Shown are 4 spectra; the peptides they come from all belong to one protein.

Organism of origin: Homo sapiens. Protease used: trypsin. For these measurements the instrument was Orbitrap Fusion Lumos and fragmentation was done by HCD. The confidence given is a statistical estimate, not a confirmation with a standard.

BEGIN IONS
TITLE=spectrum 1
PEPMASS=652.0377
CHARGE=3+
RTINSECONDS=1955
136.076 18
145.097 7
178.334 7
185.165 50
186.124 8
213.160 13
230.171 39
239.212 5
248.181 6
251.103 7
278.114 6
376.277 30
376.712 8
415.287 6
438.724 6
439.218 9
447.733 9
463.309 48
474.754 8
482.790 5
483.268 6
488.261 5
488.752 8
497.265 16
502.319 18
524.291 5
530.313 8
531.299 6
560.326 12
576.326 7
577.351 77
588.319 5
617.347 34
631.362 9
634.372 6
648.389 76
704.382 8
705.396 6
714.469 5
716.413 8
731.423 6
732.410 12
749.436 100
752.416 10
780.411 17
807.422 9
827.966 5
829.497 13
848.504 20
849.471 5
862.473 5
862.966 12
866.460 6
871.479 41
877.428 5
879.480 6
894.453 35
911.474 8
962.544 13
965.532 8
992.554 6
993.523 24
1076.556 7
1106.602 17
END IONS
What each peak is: y1 376.28, y2 463.31, y3 577.35, y4 648.39, y5 749.44, y6 848.50, y7 962.54, y11^2+ 827.97, y12^2+ 871.48, b2 213.16, b5 714.47, b6 829.50, b7 992.55, b8 1106.60, y3-NH3 560.33, y4-NH3 631.36, y5-H2O 731.42, y5-NH3 732.41, y12-H2O^2+ 862.47, y12-NH3^2+ 862.97, a2 185.17, internal YN 278.11, internal GK[TMT6plex] 415.29, internal SGK[TMT6plex] 502.32, internal GK[TMT6plex]D 530.31, internal SGK[TMT6plex]D 617.35, imm Y 136.08, intact tag 230.17
Peptide: IVSGK[TMT6plex]DYNVTANSK[TMT6plex] 99%

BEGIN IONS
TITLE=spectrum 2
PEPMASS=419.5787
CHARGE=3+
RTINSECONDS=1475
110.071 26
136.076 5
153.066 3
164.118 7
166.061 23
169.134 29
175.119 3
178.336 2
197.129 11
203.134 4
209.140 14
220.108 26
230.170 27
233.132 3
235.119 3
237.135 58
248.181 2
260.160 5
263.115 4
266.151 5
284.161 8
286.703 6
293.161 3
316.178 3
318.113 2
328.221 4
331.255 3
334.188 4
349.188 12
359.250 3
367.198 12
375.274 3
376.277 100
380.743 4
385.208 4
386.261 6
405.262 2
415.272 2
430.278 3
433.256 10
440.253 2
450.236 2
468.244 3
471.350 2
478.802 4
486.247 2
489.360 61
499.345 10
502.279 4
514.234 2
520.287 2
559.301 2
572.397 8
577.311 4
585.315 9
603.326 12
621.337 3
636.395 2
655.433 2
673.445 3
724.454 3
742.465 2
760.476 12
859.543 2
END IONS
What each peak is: y1 376.28, y2 489.36, y3 636.40, b2 237.14, b3 334.19, b4 433.26, b5 520.29, b6 621.34, y1-NH3 359.25, y2-H2O 471.35, y3-CH4SO 572.40, y4-CH4SO 673.45, y5-CH4SO 760.48, y6-CH4SO 859.54, b3-H2O 316.18, b5-H2O 502.28, b6-H2O 603.33, a2 209.14, a4 405.26, internal PV-CO 169.13, internal PV 197.13, internal HP 235.12, internal PVS-H2O 266.15, internal PVS 284.16, internal PVST 385.21, imm H 110.07, intact tag 230.17
Peptide: VHPVSTM[Oxidation]IK[TMT6plex] 99%

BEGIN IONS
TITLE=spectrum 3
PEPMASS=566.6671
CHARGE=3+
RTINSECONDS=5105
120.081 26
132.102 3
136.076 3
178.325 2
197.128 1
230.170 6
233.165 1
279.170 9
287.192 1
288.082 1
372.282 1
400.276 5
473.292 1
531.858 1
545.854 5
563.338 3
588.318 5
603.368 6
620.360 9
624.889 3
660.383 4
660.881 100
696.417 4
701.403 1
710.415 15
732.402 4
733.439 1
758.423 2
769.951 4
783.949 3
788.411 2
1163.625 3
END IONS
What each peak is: y1 132.10, y2 279.17, b1 287.19, b2 400.28, b3 563.34, b4 620.36, b5 733.44, b6^2+ 545.85, b7^2+ 603.37, b8^2+ 660.88, b9^2+ 710.42, b10^2+ 783.95, a2 372.28, internal K[TMT6plex]D 473.29, internal K[TMT6plex]DD 588.32, internal IK[TMT6plex]DD 701.40, imm F 120.08, imm Y 136.08, intact tag 230.17
Peptide: [TMT6plex]-GLYGIK[TMT6plex]DDVFL 99%

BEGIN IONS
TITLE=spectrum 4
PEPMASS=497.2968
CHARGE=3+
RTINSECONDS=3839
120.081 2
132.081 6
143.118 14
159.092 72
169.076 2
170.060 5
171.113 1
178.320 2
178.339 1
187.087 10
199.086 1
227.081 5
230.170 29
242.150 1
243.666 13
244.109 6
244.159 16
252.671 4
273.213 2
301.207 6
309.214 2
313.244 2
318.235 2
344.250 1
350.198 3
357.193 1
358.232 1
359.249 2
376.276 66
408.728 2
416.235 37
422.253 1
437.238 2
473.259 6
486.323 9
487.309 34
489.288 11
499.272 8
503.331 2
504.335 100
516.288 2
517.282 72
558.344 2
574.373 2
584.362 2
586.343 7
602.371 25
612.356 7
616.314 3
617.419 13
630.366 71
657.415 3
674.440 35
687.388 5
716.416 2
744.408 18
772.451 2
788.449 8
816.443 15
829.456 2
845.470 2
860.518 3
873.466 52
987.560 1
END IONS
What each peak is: y1 376.28, y2 504.34, y2^2+ 252.67, y3 617.42, y3^2+ 309.21, y4 674.44, y5 860.52, y6^2+ 487.31, b1 301.21, b2 416.24, b3 517.28, b4 630.37, b5 816.44, b6 873.47, y1-NH3 359.25, y2-H2O 486.32, y2-NH3^2+ 244.16, y4-NH3 657.42, y5-NH3^2+ 422.25, y8-H2O^2+ 586.34, b3-H2O 499.27, b4-H2O 612.36, a1 273.21, a3 489.29, a4 602.37, a5 788.45, a6 845.47, internal GI-CO 143.12, internal GI 171.11, internal IQ 242.15, internal WG 244.11, internal LWG 357.19, imm W 159.09, intact tag 230.17
Peptide: [TMT6plex]-ADTLWGIQK[TMT6plex] 99%

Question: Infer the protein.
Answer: L-lactate dehydrogenase A chain (LDHA, P00338).

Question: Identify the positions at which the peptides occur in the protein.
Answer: IVSGKDYNVTANSK (77-90), VHPVSTMIK (270-278), GLYGIKDDVFL (279-289), ADTLWGIQK (320-328).

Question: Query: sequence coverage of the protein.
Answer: In residues: 43 of 332, or 13%.